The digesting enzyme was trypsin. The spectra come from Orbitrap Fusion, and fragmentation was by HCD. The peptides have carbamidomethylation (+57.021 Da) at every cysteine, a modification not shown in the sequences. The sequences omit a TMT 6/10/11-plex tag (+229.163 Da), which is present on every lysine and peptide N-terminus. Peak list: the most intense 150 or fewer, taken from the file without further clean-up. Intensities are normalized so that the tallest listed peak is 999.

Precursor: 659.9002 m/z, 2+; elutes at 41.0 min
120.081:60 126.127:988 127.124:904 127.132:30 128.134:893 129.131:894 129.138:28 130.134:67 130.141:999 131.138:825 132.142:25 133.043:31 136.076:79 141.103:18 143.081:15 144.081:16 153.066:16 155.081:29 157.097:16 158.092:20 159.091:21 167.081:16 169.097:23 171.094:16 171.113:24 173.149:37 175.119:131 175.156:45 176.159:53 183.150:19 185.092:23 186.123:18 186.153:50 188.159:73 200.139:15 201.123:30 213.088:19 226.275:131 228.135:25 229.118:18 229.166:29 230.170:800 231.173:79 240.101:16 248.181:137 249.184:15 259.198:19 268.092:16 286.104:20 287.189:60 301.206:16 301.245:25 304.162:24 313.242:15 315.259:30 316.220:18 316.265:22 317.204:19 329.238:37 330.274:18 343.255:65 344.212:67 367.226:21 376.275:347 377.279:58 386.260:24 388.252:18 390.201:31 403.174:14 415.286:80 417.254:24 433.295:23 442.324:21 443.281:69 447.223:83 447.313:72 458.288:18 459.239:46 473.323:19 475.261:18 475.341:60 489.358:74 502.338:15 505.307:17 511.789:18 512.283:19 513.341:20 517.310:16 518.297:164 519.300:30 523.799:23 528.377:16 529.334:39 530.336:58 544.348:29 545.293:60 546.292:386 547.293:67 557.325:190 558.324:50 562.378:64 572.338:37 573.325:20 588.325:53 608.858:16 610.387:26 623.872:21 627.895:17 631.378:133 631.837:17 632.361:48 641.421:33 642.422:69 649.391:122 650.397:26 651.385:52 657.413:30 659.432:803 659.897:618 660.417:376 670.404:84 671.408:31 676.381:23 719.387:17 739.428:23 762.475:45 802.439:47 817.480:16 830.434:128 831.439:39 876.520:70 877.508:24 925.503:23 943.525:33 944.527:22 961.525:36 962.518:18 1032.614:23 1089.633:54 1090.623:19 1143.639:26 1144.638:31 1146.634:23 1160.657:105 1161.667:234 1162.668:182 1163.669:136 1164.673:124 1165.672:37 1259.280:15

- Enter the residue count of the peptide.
  8 residues.

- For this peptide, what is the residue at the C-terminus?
  Lysine (K)

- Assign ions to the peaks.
  376.275 y_1 +K
489.358 y_2 +L
649.391 y_3 +C
762.475 y_4 +I
876.520 y_5 +N
1032.614 y_7 +GV
287.189 b_1 +G
344.212 b_2 +G
443.281 b_3 +V
557.325 b_4 +N
670.404 b_5 +I
830.434 b_6 +C
943.525 b_7 +L
631.378 y_3-H2O
632.361 y_3-NH3
925.503 b_7-H2O
259.198 a_1
316.220 a_2
415.286 a_3
802.439 a_6
651.385 prec-NH3²⁺
659.897 prec²⁺
133.043 imm C(cam)
230.170 whole tag
126.127 tag reporter
127.124 tag reporter
127.132 tag reporter
128.134 tag reporter
129.131 tag reporter
129.138 tag reporter
130.134 tag reporter
130.141 tag reporter
131.138 tag reporter
132.142 tag reporter isotope
231.173 whole tag isotope
377.279 y_1 isotope
558.324 b_4 isotope
650.397 y_3 isotope
671.408 b_5 isotope
831.439 b_6 isotope
944.527 b_7 isotope

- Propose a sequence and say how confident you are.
  GGVNICLK, probability 0.99